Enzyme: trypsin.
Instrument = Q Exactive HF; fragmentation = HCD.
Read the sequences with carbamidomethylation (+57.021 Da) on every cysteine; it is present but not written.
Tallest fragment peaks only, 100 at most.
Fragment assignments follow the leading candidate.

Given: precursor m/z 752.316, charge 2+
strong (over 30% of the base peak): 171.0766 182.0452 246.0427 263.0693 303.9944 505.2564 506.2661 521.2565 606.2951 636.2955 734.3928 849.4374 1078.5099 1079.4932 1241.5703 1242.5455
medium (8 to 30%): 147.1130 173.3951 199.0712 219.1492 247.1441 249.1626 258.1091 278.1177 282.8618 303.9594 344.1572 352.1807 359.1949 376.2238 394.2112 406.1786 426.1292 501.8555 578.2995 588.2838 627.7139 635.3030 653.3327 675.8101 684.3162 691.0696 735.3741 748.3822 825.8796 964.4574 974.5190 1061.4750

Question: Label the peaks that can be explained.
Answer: 147.1130 = y(1); 521.2565 = y(5); 635.3030 = y(6); 748.3822 = y(7); 849.4374 = y(8); 964.4574 = y(9); 1078.5099 = y(10); 1241.5703 = y(11); 263.0693 = b(2); 426.1292 = b(3); 359.1949 = y(3)-H2O; 1061.4750 = y(10)-NH3; 199.0712 = b(2)-CH4SO

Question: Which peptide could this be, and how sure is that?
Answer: DM[+15.9949]YNDTLNGSTEK (prob. 0.99)